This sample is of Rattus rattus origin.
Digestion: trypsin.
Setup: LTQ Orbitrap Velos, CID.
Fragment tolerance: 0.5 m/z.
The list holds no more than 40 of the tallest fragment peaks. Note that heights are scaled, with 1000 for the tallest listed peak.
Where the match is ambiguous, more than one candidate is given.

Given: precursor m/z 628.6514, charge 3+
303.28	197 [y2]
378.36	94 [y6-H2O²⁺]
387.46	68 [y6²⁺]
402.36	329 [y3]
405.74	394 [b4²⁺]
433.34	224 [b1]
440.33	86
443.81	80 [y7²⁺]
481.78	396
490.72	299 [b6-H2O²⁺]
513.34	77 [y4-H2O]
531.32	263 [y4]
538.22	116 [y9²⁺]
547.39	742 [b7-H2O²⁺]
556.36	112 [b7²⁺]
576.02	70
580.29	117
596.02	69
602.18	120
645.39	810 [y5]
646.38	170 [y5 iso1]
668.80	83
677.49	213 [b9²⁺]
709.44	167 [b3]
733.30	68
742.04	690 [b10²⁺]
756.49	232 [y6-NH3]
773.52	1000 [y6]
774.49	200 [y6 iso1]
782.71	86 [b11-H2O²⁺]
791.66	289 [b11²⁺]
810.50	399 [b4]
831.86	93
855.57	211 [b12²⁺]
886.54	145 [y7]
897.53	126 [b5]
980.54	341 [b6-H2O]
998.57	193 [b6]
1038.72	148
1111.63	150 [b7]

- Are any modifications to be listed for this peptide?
  Yes. On the peptide: an iTRAQ 8-plex tag on the N-terminus and oxidation on M2.

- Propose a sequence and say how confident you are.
  (itraq8)-QM(ox)ETSTLQNEVQR (99%)

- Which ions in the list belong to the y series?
  y2, y3, y4, y5, y6, y7 and y9.